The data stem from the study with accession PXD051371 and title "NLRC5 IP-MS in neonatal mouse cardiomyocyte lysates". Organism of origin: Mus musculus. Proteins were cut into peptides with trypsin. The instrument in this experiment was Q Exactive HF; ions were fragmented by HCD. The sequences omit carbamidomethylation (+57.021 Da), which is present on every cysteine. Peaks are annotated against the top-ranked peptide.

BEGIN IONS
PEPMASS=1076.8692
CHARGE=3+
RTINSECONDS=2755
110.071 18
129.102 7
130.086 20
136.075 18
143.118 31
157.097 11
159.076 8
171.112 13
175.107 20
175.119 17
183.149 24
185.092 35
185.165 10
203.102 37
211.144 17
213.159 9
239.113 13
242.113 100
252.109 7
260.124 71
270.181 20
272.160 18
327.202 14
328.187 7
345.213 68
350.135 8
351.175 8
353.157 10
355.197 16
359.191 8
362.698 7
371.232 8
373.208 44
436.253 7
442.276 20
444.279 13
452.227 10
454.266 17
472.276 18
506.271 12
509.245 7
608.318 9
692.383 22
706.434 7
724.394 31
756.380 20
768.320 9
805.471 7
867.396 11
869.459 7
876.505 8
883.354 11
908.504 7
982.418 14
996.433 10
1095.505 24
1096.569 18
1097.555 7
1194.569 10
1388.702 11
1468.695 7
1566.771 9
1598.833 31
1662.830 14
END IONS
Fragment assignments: 110.07 -> imm H; 129.10 -> int. GV-CO; 136.08 -> imm Y; 143.12 -> int. GI-CO; 157.10 -> int. GV; 159.08 -> int. TG; 171.11 -> int. GI; 175.11 -> a2+; 175.12 -> y1+; 183.15 -> int. PI-CO; 185.09 -> b2-H2O+; 185.17 -> int. IV-CO; 203.10 -> b2+; 211.14 -> int. PI; 213.16 -> int. IV; 239.11 -> int. TH; 242.11 -> b3-H2O+; 252.11 -> int. HN; 260.12 -> b3+; 270.18 -> int. GIV; 272.16 -> int. TGI; 328.19 -> int. VLD; 345.21 -> a4+; 350.14 -> int. YEG; 351.18 -> int. HNV; 353.16 -> int. THN; 355.20 -> b4-H2O+; 373.21 -> b4+; 442.28 -> y4-CH4SO+; 444.28 -> a5+; 452.23 -> int. VTHN; 454.27 -> b5-H2O+; 472.28 -> b5+; 506.27 -> y4+; 692.38 -> y6-CH4SO+; 756.38 -> y6+; 805.47 -> y7-CH4SO+; 869.46 -> y7+; 876.51 -> y8-CH4SO+; 1097.56 -> b12-H2O+; 1388.70 -> y12-CH4SO+; 1566.77 -> b16+; 1598.83 -> y14-CH4SO+; 1662.83 -> y14+
Call: TTGIVLDSGDGVTHNVPIYEGYALP(ox)HAIM(ox)R 25%; alternatively TTGIVLDSGDGVTHNVPIYEGYALPH(ox)AIM(ox)R 15%
Too few site-determining ions to place the modification firmly.
Neutral mass: 3227.586 Da